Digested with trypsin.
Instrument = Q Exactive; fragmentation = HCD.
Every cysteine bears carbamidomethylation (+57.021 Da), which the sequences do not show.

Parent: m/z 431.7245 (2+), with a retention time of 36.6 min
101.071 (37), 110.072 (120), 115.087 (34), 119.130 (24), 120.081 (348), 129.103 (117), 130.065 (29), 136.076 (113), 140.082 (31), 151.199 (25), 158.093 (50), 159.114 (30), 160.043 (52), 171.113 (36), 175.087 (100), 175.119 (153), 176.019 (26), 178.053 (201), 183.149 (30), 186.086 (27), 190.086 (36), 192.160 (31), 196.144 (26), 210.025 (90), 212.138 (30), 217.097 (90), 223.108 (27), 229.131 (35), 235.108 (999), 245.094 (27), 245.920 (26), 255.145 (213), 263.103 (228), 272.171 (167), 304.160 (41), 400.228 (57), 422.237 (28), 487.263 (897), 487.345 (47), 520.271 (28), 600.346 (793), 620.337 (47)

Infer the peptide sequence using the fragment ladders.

The precursor m/z of 431.7245 at charge 2+ translates to a neutral mass of 861.434 Da.

y series, read from the C-terminus, beginning at water plus a proton (19.018):
y1 175.119: +156.101 = R
y2 272.171: +97.052 = P
y3 400.228: +128.057 = Q
y4 487.263: +87.035 = S
y5 600.346: +113.083 = L/I
From: last y ion; to: whole peptide (MH+); difference: 262.10 = a mass that would fit D + F, or M + M

Sequence with mass gaps: <gap 262.10>LSQPR. Each L may be isoleucine.

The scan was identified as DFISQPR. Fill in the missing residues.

Gap 262.10 -> DF (262.095)
Whole peptide: calculated 861.434 Da, measured 861.434.

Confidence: 99%
Fragment ions: 235.11 is a2; 487.26 is y4; 600.35 is y5; 120.08 is imm F; 263.10 is b2; 255.15 is y2-NH3; 272.17 is y2; 175.12 is y1; 400.23 is y3; 158.09 is y1-NH3; 101.07 is imm Q; 245.09 is b2-H2O